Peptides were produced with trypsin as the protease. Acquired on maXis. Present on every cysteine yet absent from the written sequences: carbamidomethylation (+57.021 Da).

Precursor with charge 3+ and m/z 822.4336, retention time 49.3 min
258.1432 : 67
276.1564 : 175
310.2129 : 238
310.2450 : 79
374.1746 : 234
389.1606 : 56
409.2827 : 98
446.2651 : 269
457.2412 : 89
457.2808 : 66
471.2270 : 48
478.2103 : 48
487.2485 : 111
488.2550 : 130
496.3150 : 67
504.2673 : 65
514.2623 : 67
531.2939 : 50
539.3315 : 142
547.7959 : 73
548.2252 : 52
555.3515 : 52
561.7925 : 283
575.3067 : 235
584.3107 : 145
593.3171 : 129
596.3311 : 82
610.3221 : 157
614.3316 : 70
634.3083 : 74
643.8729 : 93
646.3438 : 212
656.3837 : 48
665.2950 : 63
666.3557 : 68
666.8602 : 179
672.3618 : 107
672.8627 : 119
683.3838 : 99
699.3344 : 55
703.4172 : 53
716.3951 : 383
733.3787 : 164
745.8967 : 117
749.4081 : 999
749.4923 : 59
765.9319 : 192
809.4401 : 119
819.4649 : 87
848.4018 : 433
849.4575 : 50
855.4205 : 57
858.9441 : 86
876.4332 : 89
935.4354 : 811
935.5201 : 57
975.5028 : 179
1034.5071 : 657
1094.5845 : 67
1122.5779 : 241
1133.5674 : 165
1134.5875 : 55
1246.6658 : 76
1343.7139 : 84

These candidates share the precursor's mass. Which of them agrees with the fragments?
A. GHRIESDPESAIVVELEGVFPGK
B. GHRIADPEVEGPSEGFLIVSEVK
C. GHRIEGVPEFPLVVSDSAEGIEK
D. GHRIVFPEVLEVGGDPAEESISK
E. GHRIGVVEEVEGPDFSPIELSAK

Best fit: C

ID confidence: very high
Interpreted peaks:
258.1432  y(2)-H2O
276.1564  y(2)
310.2129  internal PLV
374.1746  internal PEF
409.2827  internal PLVV
446.2651  y(4)
457.2808  internal FPLV
471.2270  internal PEFP
488.2550  b(9) 2+
496.3150  internal PLVVS
561.7925  b(10) 2+
575.3067  y(5)
584.3107  internal PEFPL
593.3171  b(5)
610.3221  b(11) 2+
646.3438  y(6)
666.8602  b(12) 2+
672.3618  y(13) 2+
672.8627  y(13) 2+ 13C
683.3838  internal PEFPLV
716.3951  b(13) 2+
733.3787  y(7)
745.8967  y(14) 2+
749.4081  b(7)
765.9319  b(14) 2+
809.4401  b(15) 2+
848.4018  y(8)
858.9441  y(16) 2+
935.4354  y(9)
975.5028  b(9)
1034.5071  y(10)
1094.5845  a(10)
1122.5779  b(10)
1133.5674  y(11)
1246.6658  y(12)
1343.7139  y(13)